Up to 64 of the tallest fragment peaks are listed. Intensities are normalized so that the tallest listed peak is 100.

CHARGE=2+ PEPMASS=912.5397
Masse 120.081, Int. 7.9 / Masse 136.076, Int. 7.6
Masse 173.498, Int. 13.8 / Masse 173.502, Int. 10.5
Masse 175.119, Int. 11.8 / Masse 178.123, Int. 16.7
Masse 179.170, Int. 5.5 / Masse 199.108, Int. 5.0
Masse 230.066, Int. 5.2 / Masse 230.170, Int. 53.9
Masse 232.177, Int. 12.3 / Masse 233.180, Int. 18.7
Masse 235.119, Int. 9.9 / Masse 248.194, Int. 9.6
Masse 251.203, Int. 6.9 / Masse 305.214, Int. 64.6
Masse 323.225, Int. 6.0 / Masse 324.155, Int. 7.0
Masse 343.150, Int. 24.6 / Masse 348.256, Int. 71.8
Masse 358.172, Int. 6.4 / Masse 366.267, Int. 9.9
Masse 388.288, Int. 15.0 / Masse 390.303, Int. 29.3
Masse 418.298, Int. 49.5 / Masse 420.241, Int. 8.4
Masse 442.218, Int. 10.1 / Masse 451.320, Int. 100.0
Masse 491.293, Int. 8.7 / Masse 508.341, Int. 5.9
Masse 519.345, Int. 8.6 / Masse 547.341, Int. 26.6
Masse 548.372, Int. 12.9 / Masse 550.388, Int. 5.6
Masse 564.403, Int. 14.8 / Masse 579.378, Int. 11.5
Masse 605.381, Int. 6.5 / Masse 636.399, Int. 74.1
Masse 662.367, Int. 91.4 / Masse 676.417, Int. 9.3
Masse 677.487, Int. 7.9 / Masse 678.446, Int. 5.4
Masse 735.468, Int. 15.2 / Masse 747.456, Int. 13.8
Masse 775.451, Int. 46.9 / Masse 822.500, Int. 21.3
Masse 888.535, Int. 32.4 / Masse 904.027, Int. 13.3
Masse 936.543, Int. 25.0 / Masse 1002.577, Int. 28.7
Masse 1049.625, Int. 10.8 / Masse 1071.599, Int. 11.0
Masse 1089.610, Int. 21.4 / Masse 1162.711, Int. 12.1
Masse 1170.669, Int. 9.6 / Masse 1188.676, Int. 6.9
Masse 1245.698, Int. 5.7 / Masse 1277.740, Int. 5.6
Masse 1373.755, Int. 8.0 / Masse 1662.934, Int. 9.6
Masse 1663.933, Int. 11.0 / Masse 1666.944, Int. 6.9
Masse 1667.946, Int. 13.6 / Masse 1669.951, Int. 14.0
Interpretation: [TMTpro]-LEDLLNSVGQK[TMTpro], 99%
Molecular formula: C68[13C]14H140N16[15N]4O25
Theoretical neutral mass: 1823.0650 Da
Precursor mass error: -0.1 ppm
Bonds covered: 10 of 10
Protein's organism: Rattus norvegicus
Precursor neutral mass: 1823.065 Da
Residues whose order the peaks leave open: none
Fragment assignments: intact tag at 305.214, int(NSVG) at 358.172, a1 at 390.303, b1 at 418.298, y1 at 451.320, a2 at 519.345, b2 at 547.341, y2 at 579.378, y3 at 636.399, b3 at 662.367, y4 at 735.468, a4 at 747.456, b4 at 775.451, y5 at 822.500, b5 at 888.535, parent-NH3^2+ at 904.027, y6 at 936.543, b6 at 1002.577, y7 at 1049.625, b7-H2O at 1071.599, b7 at 1089.610, y8 at 1162.711, b8-H2O at 1170.669, b8 at 1188.676, b9 at 1245.698, y9 at 1277.740, b10 at 1373.755

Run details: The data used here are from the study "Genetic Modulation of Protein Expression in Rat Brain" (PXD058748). organism=Rattus norvegicus. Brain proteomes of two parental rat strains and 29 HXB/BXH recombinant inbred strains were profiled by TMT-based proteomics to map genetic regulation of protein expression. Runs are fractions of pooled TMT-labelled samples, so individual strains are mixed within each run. The proteins underwent trypsin digestion. Instrument: Orbitrap Fusion; fragmentation: HCD.